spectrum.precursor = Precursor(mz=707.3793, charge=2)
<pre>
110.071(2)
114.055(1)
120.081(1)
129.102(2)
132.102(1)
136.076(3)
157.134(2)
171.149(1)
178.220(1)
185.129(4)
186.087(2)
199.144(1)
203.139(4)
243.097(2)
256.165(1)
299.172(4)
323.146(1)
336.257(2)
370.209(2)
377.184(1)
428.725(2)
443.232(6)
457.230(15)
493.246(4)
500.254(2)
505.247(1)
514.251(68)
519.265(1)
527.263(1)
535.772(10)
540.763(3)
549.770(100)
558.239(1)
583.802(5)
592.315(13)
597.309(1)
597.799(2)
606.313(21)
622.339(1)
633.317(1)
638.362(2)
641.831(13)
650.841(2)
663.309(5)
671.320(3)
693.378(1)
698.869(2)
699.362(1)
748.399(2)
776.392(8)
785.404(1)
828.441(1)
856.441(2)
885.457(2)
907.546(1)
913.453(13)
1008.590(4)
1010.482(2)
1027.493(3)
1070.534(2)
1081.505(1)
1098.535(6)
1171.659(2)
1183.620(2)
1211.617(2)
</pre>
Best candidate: (+42.01)-AEYTRLHNALAL
Probability: 0.99
Modified residues: acetylation on the N-terminus | Theoretical neutral mass: 1412.7412 Da | Backbone bonds with an ion: 11 of 11 | Protein: Peroxisomal bifunctional enzyme (EHHADH, Q08426) | Position in protein: 2-13 | Observed mass: 1412.744 Da | Order not shown by the fragments: none
Peak labels:
- imm. H, 110.071
- b_1+, 114.055
- y_1+, 132.102
- imm. Y, 136.076
- y_2-H2O+, 185.129
- int NA, 186.087
- y_2+, 203.139
- b_2+, 243.097
- int ALA, 256.165
- int NAL, 299.172
- int HNA, 323.146
- int NALA, 370.209
- b_7++, 457.230
- b_8-H2O++, 505.247
- b_8++, 514.251
- b_9-H2O++, 540.763
- b_9++, 549.770
- b_10-H2O++, 597.309
- b_10-NH3++, 597.799
- b_10++, 606.313
- b_11-NH3++, 633.317
- y_6+, 638.362
- b_11++, 641.831
- b_5+, 663.309
- precursor-NH3++, 698.869
- a_6+, 748.399
- b_6+, 776.392
- a_7+, 885.457
- y_8+, 907.546
- b_7+, 913.453
- y_9+, 1008.590
- b_8+, 1027.493
- a_9+, 1070.534
- b_9-NH3+, 1081.505
- b_9+, 1098.535
- y_10+, 1171.659
- a_10+, 1183.620
- b_10+, 1211.617

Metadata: Sample: Homo sapiens. The sample: extract: HLA-I bound peptides (immunoprecipitation). Digestion protocol: none (no protease). MS/MS on Orbitrap Fusion Lumos, fragmentation by HCD.